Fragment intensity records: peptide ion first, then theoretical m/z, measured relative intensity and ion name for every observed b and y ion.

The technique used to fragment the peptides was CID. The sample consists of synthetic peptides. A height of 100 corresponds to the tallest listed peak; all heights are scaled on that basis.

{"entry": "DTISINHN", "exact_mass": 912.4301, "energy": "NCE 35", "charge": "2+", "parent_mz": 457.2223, "mz": [217.082, 270.120, 292.643, 330.166, 349.185, 384.163, 391.196, 399.709, 417.198, 497.247, 530.282, 584.279, 697.363, 781.384], "h": [20, 3, 3, 14, 21, 37, 4, 10, 16, 23, 7, 100, 39, 6], "ion": ["b2+", "y2+", "y5++", "b3+", "y6++", "y3+", "b7++", "y7++", "b4+", "y4+", "b5+", "y5+", "y6+", "b7+"]}

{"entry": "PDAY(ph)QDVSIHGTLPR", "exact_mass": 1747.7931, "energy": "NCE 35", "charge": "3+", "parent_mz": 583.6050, "mz": [175.119, 213.087, 243.655, 272.172, 284.124, 340.696, 385.256, 397.238, 440.754, 486.303, 490.288, 527.154, 543.325, 547.801, 603.745, 611.831, 632.256, 655.212, 680.384, 682.780, 733.345, 739.322, 768.864, 770.239, 787.848, 793.468, 826.377, 869.308, 880.500, 956.340, 979.568, 1069.424, 1094.595], "h": [10, 8, 10, 13, 7, 61, 13, 13, 34, 30, 100, 56, 75, 52, 23, 18, 10, 18, 49, 5, 28, 10, 56, 38, 16, 10, 25, 16, 10, 13, 7, 5, 3], "ion": ["y1+", "b2+", "y4++", "y2+", "b3+", "y6++", "y3+", "y7++", "y8++", "y4+", "y9++", "b4+", "y5+", "y10++", "b10++", "y11++", "b11++", "b5+", "y6+", "b12++", "y12++", "b13++", "y13++", "b6+", "b14++", "y7+", "y14++", "b7+", "y8+", "b8+", "y9+", "b9+", "y10+"]}

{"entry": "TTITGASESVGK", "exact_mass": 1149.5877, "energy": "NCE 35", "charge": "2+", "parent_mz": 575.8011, "mz": [203.103, 204.134, 303.203, 316.187, 390.235, 417.234, 418.211, 474.256, 474.753, 519.277, 525.277, 545.293, 606.309, 632.325, 677.346, 734.368, 761.368, 835.416, 848.400, 947.468, 948.500, 1004.490], "h": [15, 9, 4, 6, 11, 31, 4, 4, 49, 10, 4, 42, 31, 4, 21, 87, 4, 100, 2, 6, 61, 3], "ion": ["b2+", "y2+", "y3+", "b3+", "y4+", "b4+", "y9++", "b5+", "y10++", "y5+", "y11++", "b6+", "y6+", "b7+", "y7+", "y8+", "b8+", "y9+", "b9+", "b10+", "y10+", "b11+"]}

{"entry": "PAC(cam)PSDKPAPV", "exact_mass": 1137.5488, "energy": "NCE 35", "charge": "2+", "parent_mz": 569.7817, "mz": [169.097, 215.139, 329.128, 378.671, 383.229, 405.721, 426.181, 427.197, 462.716, 485.737, 511.324, 513.213, 521.255, 626.351, 628.240, 713.383, 756.334, 810.436, 853.387, 924.424, 970.466, 1041.503], "h": [4, 20, 40, 1, 5, 3, 4, 9, 4, 82, 29, 14, 12, 2, 15, 6, 10, 100, 1, 34, 21, 2], "ion": ["b2+", "y2+", "b3+", "b7++", "y4+", "y8++", "b4+", "b8++", "b9++", "y9++", "y5+", "b5+", "y10++", "y6+", "b6+", "y7+", "b7+", "y8+", "b8+", "b9+", "y9+", "y10+"]}

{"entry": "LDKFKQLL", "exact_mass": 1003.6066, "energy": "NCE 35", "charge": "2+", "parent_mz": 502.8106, "mz": [229.118, 245.186, 316.692, 357.213, 373.245, 380.721, 388.755, 437.263, 446.269, 632.377, 648.408, 760.435, 776.503, 873.519, 891.530], "h": [15, 13, 2, 9, 9, 21, 84, 100, 41, 12, 37, 32, 19, 10, 7], "ion": ["b2+", "y2+", "b5++", "b3+", "y3+", "b6++", "y6++", "b7++", "y7++", "b5+", "y5+", "b6+", "y6+", "b7+", "y7+"]}

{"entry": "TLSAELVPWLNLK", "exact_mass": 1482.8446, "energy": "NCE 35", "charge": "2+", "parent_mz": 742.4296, "mz": [260.197, 373.208, 374.240, 487.324, 502.251, 556.329, 615.335, 635.364, 673.403, 691.906, 714.403, 770.456, 811.456, 869.524, 982.608, 997.535, 1110.619, 1111.651, 1182.688, 1224.662, 1269.720, 1337.746], "h": [2, 2, 7, 3, 6, 4, 11, 6, 3, 2, 55, 100, 3, 27, 12, 1, 4, 7, 2, 2, 7, 3], "ion": ["y2+", "b4+", "y3+", "y4+", "b5+", "y9++", "b6+", "y11++", "y5+", "y12++", "b7+", "y6+", "b8+", "y7+", "y8+", "b9+", "b10+", "y9+", "y10+", "b11+", "y11+", "b12+"]}

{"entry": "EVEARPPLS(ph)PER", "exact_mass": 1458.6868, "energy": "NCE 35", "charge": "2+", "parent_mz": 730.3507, "mz": [358.161, 401.214, 551.774, 568.213, 585.299, 681.297, 682.352, 875.402], "h": [1, 4, 3, 1, 6, 100, 2, 6], "ion": ["b3+", "y3+", "y9++", "y4+", "b5+", "y5+", "b6+", "y7+"]}

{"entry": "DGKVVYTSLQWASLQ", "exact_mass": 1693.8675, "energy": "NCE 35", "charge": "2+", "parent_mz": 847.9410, "mz": [260.160, 301.151, 347.193, 382.203, 400.219, 418.230, 482.261, 499.287, 604.309, 639.330, 662.351, 674.848, 718.364, 732.367, 761.917, 763.398, 774.906, 790.428, 850.430, 932.484, 963.515, 1033.531, 1091.573, 1196.595, 1277.652, 1295.663, 1348.690, 1394.731, 1435.722, 1548.806], "h": [7, 5, 14, 6, 22, 16, 2, 77, 51, 4, 73, 8, 10, 40, 8, 56, 35, 13, 3, 40, 39, 62, 78, 100, 48, 16, 65, 4, 29, 38], "ion": ["y2+", "b3+", "y3+", "b7++", "b4+", "y4+", "b9++", "b5+", "y5+", "b11++", "b6+", "b12++", "b13++", "y6+", "y13++", "b7+", "b14++", "y14++", "b8+", "y8+", "b9+", "y9+", "b10+", "y10+", "b11+", "y11+", "b12+", "y12+", "b13+", "b14+"]}

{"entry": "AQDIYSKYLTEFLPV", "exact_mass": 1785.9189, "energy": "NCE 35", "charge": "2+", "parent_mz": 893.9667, "mz": [315.130, 328.223, 428.214, 475.292, 591.277, 592.303, 604.334, 656.825, 678.309, 705.382, 730.359, 736.905, 786.901, 806.404, 818.466, 835.427, 858.448, 969.468, 981.529, 1082.552, 1109.624, 1183.599, 1196.656, 1312.642, 1359.719, 1459.710, 1572.794], "h": [1, 7, 1, 4, 4, 3, 4, 4, 3, 11, 30, 3, 46, 7, 3, 11, 1, 4, 3, 23, 1, 10, 4, 17, 3, 14, 100], "ion": ["b3+", "y3+", "b4+", "y4+", "b5+", "b10++", "y5+", "b11++", "b6+", "y6+", "b12++", "y12++", "b13++", "b7+", "y7+", "b14++", "y14++", "b8+", "y8+", "b9+", "y9+", "b10+", "y10+", "b11+", "y11+", "b12+", "b13+"]}

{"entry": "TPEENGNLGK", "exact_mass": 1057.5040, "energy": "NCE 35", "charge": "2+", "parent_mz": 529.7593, "mz": [199.108, 204.134, 317.218, 328.150, 430.709, 431.261, 457.193, 479.235, 488.283, 571.236, 602.326, 731.368, 742.300, 855.384, 860.411, 912.406, 957.464], "h": [7, 8, 5, 5, 2, 3, 6, 100, 9, 3, 17, 20, 2, 3, 26, 1, 3], "ion": ["b2+", "y2+", "y3+", "b3+", "y8++", "y4+", "b4+", "y9++", "y5+", "b5+", "y6+", "y7+", "b7+", "b8+", "y8+", "b9+", "y9+"]}

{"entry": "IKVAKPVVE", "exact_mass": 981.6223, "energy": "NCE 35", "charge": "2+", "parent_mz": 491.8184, "mz": [148.060, 242.186, 247.129, 341.255, 412.292, 418.292, 435.276, 443.250, 540.387, 571.345, 642.382, 736.508, 741.451, 835.576, 869.545], "h": [3, 22, 4, 10, 7, 26, 19, 20, 5, 5, 29, 6, 100, 12, 1], "ion": ["y1+", "b2+", "y2+", "b3+", "b4+", "b8++", "y8++", "y4+", "b5+", "y5+", "y6+", "b7+", "y7+", "b8+", "y8+"]}